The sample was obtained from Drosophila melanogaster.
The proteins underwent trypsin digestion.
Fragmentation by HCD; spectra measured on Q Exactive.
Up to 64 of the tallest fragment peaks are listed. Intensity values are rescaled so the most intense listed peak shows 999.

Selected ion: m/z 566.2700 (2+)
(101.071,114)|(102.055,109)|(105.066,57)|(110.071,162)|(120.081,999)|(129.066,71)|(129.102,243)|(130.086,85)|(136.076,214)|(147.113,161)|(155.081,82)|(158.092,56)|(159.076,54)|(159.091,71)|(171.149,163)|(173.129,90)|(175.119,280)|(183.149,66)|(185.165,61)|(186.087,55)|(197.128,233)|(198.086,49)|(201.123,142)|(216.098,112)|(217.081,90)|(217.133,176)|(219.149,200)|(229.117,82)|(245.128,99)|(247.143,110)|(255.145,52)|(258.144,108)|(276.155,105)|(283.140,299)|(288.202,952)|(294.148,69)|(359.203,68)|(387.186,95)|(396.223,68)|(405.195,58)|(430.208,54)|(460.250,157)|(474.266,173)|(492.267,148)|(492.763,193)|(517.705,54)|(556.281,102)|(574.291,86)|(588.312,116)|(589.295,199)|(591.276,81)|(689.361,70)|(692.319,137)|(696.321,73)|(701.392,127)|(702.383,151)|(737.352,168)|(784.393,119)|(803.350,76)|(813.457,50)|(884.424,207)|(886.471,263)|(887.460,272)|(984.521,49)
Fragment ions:
  101.071 imm. Q
  102.055 imm. E
  129.102 y1-H2O
  130.086 y1-NH3
  147.113 y1
  159.091 imm. W
  197.128 a2
  258.144 y2-H2O
  276.155 y2
  294.148 b3-H2O
  387.186 y3-H2O
  405.195 y3
  591.276 y4
  692.319 y5
  803.350 y6-NH3
Sequences that fit:
* [Gln->pyro-Glu]-QISQTWEEK, probability 90%
Mass error: +0.9 ppm | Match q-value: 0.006 | Stretches of unproven order: Q1-Q4